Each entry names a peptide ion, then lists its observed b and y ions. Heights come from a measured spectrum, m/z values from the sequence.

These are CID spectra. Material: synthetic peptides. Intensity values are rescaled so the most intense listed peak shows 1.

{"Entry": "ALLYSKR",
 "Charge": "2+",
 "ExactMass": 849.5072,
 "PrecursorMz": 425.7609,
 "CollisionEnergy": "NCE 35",
 "mass": [175.1190,185.1284,277.1583,298.2125,303.2139,333.7003,338.7050,390.2459,461.2758,548.3079,553.3093,666.3933,676.4028],
 "rel_int": [0.08,0.27,0.06,0.12,0.05,1.00,0.02,0.56,0.02,0.01,0.78,0.64,0.01],
 "ion": ["y1","b2","y4++","b3","y2","y5++","b6++","y3","b4","b5","y4","y5","b6"]}

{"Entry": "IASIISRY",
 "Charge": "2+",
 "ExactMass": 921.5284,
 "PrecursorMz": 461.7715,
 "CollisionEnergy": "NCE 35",
 "mass": [182.0812,185.1284,272.1605,338.1823,369.7109,371.2345,385.2445,405.2294,425.2143,498.3286,538.2984,585.3607,651.3824,738.4145,741.4617,809.4516],
 "rel_int": [0.86,0.29,0.11,0.09,0.07,0.68,0.14,0.23,0.57,0.12,0.57,0.04,0.11,0.66,1.00,0.05],
 "ion": ["y1","b2","b3","y2","y6++","b7++","b4","y7++","y3","b5","y4","b6","y5","y6","b7","y7"]}

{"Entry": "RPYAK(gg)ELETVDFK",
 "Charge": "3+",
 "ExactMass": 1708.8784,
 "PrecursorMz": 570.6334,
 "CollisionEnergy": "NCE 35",
 "mass": [254.1611,294.1812,365.7034,409.2082,417.2245,426.2291,430.2247,486.7667,488.2616,490.7504,508.2766,551.2880,601.8118,609.3243,611.8193,647.3379,651.3461,708.8595,728.8696,730.3995,738.3668,777.3959,782.3937,851.4509,859.4421,972.5261,980.4935,1101.5687],
 "rel_int": [0.08,0.37,0.08,0.05,0.07,0.02,0.14,0.31,0.13,0.01,0.06,0.16,0.10,0.23,0.04,0.02,0.05,1.00,0.05,0.12,0.25,0.01,0.04,0.14,0.07,0.02,0.06,0.02],
 "ion": ["b2","y2","b5++","y3","b3","y7++","b6++","b7++","b4","y8++","y4","b8++","b9++","y5","y9++","y10++","b10++","b11++","y11++","b5","y6","y12++","b12++","y7","b6","b7","y8","b8"]}

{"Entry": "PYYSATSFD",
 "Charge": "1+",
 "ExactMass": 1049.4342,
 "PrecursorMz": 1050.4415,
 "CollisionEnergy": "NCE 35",
 "mass": [368.1452,424.1867,469.1929,511.2187,540.2300,582.2559,627.2620,683.3035,770.3356,790.3254,917.4039,953.3887],
 "rel_int": [0.03,0.16,0.03,0.16,0.04,0.27,0.12,0.44,0.38,0.26,1.00,0.07],
 "ion": ["y3","b3","y4","b4","y5","b5","y6","b6","b7","y7","b8","y8"]}